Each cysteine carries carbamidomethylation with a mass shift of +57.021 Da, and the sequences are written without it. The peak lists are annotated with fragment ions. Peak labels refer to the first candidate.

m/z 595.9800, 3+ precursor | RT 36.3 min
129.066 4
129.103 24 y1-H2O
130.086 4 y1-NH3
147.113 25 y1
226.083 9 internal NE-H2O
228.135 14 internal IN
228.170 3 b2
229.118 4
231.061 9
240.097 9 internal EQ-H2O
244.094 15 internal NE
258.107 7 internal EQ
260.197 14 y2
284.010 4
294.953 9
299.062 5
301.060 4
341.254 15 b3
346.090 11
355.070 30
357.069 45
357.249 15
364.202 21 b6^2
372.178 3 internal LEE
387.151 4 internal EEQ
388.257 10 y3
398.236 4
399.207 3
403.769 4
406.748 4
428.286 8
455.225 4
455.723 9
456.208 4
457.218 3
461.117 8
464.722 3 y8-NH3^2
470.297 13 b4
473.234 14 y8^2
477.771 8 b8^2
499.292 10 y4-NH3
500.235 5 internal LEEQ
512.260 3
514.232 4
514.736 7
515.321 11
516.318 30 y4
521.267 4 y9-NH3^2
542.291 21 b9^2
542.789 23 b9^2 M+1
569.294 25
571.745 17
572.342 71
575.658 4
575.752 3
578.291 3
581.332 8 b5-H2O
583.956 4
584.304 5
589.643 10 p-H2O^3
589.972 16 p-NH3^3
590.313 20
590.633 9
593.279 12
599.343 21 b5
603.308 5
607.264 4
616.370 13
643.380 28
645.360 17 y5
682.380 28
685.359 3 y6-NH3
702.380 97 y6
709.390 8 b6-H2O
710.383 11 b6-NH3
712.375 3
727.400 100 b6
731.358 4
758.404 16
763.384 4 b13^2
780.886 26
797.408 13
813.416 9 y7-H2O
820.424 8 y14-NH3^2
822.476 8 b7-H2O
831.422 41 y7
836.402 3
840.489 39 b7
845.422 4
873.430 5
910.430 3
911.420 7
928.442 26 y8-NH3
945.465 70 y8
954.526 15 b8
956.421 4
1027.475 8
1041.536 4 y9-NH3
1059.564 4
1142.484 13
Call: KVLEEQINEGEQQLK selected as M+1 0.90
Molecular formula: C76H129N21O28
Matched intensity: 59%
Bonds covered: 13 of 14
From protein: Sorting nexin-4 (SNX4, O95219)
Location: 376-390
Taxon: Homo sapiens
Neutral mass: 1784.918 Da (M+1 peak)

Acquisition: Species: Homo sapiens. Fragmentation = HCD.